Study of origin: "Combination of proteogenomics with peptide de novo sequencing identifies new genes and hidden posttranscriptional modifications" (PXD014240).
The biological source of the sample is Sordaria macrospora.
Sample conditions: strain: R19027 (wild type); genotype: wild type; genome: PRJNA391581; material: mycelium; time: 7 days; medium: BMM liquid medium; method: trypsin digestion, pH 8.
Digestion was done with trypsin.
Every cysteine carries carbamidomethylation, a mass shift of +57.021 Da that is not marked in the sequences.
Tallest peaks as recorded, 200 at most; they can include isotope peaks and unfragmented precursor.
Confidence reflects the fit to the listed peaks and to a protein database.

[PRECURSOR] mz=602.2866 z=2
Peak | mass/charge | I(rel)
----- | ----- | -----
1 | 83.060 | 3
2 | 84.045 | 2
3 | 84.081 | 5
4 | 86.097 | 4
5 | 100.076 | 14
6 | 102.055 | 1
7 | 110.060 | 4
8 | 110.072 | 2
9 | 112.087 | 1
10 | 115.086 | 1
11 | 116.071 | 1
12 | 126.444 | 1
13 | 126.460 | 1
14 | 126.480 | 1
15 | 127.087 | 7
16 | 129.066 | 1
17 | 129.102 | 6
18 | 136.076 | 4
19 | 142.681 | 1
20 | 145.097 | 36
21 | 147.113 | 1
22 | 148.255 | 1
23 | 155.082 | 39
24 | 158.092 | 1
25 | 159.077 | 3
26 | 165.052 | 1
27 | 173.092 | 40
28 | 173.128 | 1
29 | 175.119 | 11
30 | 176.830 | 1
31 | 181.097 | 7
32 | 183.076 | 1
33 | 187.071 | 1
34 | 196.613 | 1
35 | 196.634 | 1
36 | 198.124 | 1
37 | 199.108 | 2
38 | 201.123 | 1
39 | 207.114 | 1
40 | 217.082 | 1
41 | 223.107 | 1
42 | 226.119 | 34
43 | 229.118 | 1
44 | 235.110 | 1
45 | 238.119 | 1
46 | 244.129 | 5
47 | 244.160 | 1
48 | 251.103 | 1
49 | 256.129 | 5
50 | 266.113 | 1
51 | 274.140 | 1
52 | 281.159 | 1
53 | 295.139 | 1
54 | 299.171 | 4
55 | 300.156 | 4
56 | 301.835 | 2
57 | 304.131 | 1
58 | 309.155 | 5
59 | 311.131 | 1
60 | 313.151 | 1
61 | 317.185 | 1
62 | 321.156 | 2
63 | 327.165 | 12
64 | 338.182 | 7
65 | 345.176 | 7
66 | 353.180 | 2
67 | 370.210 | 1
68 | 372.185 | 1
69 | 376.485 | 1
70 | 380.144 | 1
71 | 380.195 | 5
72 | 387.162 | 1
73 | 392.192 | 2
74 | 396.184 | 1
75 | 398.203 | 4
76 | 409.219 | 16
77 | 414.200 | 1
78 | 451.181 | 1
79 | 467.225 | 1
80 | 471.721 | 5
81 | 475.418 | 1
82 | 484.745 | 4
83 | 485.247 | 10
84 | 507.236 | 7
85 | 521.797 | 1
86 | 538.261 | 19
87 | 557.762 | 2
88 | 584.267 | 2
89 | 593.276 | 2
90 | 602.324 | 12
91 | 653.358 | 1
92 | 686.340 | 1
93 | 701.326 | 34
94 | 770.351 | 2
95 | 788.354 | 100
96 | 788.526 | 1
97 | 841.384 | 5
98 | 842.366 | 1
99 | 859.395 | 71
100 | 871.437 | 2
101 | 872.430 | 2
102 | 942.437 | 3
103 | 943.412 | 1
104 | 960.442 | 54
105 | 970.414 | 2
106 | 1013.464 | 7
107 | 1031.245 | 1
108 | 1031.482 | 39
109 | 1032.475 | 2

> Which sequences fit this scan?
ATATASYEAYR, probability 99%

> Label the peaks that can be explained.
788.354 (y6) | 859.395 (y7) | 960.442 (y8) | 173.092 (b2) | 155.082 (b2-18) | 1031.482 (y9) | 145.097 (a2) | 701.326 (y5) | 226.119 (b3-18) | 538.261 (y4) | 409.219 (y3) | 327.165 (b4-18) | 175.119 (y1) | 507.236 (y9-18^2) | 1013.464 (y9-18) | 338.182 (y2) | 345.176 (b4) | 244.129 (b3) | 471.721 (y8-18^2) | 256.129 (internal-TAT-18) | 841.384 (y7-18) | 398.203 (b5-18) | 136.076 (imm. Y) | 159.077 (internal-AS) | 942.437 (y8-18) | 557.762 (y10-18^2) | 392.192 (y3-17) | 321.156 (y2-17) | 770.351 (y6-18) | 593.276 (precursor-18^2) | 84.045 (imm. E-18) | 451.181 (internal-ASYE) | 274.140 (internal-TAT) | 251.103 (internal-SY) | 842.366 (y7-17) | 102.055 (imm. E) | 943.412 (y8-17) | 223.107 (internal-SY-28) | 158.092 (y1-17) | 380.144 (internal-SYE) | 235.110 (internal-AY) | 207.114 (internal-AY-28) | 112.087 (imm. R-17)

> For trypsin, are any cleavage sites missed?
Count: 0.